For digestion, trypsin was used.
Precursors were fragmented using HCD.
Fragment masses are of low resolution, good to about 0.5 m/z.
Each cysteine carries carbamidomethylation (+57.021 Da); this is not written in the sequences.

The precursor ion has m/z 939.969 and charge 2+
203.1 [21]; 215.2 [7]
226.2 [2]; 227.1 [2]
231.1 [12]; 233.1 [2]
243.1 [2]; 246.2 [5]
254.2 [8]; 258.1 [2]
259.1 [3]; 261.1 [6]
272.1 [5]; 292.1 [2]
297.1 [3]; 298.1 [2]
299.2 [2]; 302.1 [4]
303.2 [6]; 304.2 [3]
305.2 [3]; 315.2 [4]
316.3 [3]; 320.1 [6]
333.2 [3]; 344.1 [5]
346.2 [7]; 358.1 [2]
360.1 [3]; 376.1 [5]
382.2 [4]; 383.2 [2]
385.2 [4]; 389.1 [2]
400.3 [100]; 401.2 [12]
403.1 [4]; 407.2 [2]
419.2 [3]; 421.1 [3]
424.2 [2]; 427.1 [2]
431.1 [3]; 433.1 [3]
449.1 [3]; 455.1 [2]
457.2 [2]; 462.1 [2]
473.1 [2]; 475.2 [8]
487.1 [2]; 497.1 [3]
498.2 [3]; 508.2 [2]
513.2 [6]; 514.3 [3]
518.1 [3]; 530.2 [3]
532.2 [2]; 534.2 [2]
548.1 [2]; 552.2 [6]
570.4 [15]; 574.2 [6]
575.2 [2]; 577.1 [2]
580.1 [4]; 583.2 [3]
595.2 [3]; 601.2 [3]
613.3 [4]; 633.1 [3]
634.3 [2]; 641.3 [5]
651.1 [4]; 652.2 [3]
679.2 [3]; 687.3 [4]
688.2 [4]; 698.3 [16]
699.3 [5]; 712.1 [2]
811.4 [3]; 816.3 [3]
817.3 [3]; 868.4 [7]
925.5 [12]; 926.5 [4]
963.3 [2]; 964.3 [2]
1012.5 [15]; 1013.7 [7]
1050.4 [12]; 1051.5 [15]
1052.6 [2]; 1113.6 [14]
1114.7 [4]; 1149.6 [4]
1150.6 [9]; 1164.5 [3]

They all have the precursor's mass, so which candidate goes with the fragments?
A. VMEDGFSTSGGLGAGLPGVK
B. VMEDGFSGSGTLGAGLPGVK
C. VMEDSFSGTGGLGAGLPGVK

Answer A: VMEDGFSTSGGLGAGLPGVK.

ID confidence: 0.99
Fragment ions: 400.3 is y4 | 203.1 is a2 | 698.3 is y8 | 1012.5 is y12 | 570.4 is y6 | 1113.6 is y13 | 1050.4 is b11-H2O | 925.5 is y11 | 231.1 is b2 | 401.2 is y4 13C | 475.2 is b4 | 1013.7 is y12 13C | 868.4 is y10 | 303.2 is y3 | 641.3 is y7 | 699.3 is y8 13C | 246.2 is y2 | 382.2 is y4-H2O | 1114.7 is y13 13C | 926.5 is y11 13C | 811.4 is y9 | 360.1 is b3 | 679.2 is b6 | 457.2 is b4-H2O | 532.2 is b5